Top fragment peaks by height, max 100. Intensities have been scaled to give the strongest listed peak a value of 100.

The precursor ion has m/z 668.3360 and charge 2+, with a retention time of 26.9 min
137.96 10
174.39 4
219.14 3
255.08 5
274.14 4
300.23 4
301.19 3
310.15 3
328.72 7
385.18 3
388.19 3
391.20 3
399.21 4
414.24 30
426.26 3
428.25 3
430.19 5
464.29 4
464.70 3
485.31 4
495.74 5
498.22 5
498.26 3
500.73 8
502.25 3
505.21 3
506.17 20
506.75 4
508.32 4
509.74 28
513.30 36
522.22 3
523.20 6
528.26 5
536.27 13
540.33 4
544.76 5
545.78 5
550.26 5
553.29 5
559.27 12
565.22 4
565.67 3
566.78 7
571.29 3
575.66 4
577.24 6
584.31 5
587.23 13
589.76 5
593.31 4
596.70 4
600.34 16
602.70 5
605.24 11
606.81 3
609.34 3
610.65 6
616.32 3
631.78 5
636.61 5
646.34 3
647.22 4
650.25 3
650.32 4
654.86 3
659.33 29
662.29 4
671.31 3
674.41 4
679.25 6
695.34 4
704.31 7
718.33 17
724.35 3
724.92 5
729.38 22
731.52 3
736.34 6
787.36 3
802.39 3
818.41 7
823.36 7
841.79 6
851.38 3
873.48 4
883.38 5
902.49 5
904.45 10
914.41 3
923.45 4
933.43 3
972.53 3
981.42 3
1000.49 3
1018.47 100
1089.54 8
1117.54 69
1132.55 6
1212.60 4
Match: DGKLVSESSDVLS
Conf.: very high
Could also be: none close
Modified residues: none
Molecular formula: C55H94N14O24
Precursor error: +0.7 ppm
Explained intensity: 52%
Bond coverage: 6 of 12
Precursor neutral mass: 1334.657 Da
Peptide ends: one end was not made by the enzyme
Stretches of unproven order: D1-L4, S8-D10, L12-S13
Interpreted peaks: y2 at 219.14; b4 at 414.24; a5 at 485.31; b10-H2O(2+) at 500.73; y5-H2O at 502.25; b10(2+) at 509.74; b5 at 513.30; b11-H2O(2+) at 550.26; b11(2+) at 559.27; b6 at 600.34; b12-H2O(2+) at 606.81; prec-H2O(2+) at 659.33; y7-H2O at 718.33; b7 at 729.38; y7 at 736.34; y8 at 823.36; b10 at 1018.47; a11 at 1089.54; b11 at 1117.54; b12-H2O at 1212.60

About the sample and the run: This sample is of Sus scrofa domesticus origin. Recorded for this sample: strain: WSL (wild boar lung cell line); material: cells; genotype: overexpression of ASFV pI73R-GFP. The protease here was trypsin. Tandem mass spectra were obtained on timsTOF Pro.